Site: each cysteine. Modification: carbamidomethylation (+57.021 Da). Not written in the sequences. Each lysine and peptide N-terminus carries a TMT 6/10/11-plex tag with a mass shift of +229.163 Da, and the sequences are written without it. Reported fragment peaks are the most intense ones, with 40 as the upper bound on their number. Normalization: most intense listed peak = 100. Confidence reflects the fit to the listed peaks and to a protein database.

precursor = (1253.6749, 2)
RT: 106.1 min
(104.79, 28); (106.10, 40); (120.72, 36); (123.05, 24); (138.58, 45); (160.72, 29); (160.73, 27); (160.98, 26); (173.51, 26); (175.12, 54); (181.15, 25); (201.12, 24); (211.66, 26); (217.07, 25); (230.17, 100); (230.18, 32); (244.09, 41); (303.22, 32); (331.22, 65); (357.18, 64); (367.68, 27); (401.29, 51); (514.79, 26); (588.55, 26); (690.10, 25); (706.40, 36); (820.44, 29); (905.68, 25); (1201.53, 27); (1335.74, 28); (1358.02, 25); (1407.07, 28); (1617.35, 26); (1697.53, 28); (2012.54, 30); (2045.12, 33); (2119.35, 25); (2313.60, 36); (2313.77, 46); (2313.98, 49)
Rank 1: TFLDNLTELNMVEIQDIIR
Confidence in the match: 90%
Other candidates: none close
PTMs: only the fixed ones
Chemical formula: C108[13C]4H185N26[15N]O35S
Matched intensity: 26%
Backbone bonds with an ion: 5 of 18
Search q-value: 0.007
Source protein: LD23647p (Dmel\CG5787, Q9VK59)
Position in protein: 852-870
Species: Drosophila melanogaster
Fragment matches:
175.12 → y1
230.17 → intact tag
303.22 → a1
331.22 → b1
401.29 → y3
706.40 → b4
820.44 → b5

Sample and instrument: Sample: Drosophila melanogaster. Experimental condition: material: whole embryos; time: 3-5 h after egg laying (post-MZT); extract: iPOND streptavidin pull-down of EdU-labelled nascent chromatin; multiplexed conditions: EdU pulse and thymidine chase replicates. Enzyme: trypsin. Fragmentation = HCD.